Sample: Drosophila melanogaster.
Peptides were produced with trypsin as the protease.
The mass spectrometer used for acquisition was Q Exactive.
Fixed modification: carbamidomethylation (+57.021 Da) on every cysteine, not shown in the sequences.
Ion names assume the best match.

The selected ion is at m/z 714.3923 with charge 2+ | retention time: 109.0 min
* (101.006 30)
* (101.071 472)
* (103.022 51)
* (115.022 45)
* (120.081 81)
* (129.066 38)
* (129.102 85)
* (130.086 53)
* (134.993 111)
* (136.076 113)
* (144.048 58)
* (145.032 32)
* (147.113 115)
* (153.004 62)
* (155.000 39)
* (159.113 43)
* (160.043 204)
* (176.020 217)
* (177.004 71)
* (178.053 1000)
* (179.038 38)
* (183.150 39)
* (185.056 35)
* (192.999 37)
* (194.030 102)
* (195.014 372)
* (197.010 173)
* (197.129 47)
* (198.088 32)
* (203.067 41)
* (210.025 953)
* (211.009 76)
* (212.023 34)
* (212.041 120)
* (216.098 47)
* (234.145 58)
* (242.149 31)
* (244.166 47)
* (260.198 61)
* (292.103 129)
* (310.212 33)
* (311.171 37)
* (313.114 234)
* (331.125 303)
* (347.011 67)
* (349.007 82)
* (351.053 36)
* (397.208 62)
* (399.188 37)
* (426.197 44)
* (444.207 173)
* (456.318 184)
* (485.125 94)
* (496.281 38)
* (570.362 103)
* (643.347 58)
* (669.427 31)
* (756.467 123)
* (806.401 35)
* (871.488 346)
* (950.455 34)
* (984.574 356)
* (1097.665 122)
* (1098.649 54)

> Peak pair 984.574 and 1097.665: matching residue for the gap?
The gap is 113.091, which matches leucine or isoleucine (L/I), residue mass 113.084.

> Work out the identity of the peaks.
y1+ = 147.113 | y2+ = 260.198 | y4+ = 456.318 | y5+ = 570.362 | y6+ = 669.427 | y7+ = 756.467 | y8+ = 871.488 | y9+ = 984.574 | y10+ = 1097.665 | b2+ = 203.067 | b3+ = 331.125 | b4+ = 444.207 | y1-H2O+ = 129.102 | y1-NH3+ = 130.086 | b2-H2O+ = 185.056 | b3-H2O+ = 313.114 | b4-H2O+ = 426.197 | int. PVI = 310.212 | int. VNP = 311.171 | imm(Q) = 101.071

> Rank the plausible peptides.
DSQLLDSVNPVIK
Estimated probability: 99%

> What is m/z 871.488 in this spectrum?
The m/z 871.488 peak is y8+, meaning the last 8 residues (DSVNPVIK), charge 1+.

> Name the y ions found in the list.
y1, y2, y4, y5, y6, y7, y8, y9 and y10.

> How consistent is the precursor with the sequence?
We calculate m/z 714.3907, so the error is +2.3 ppm.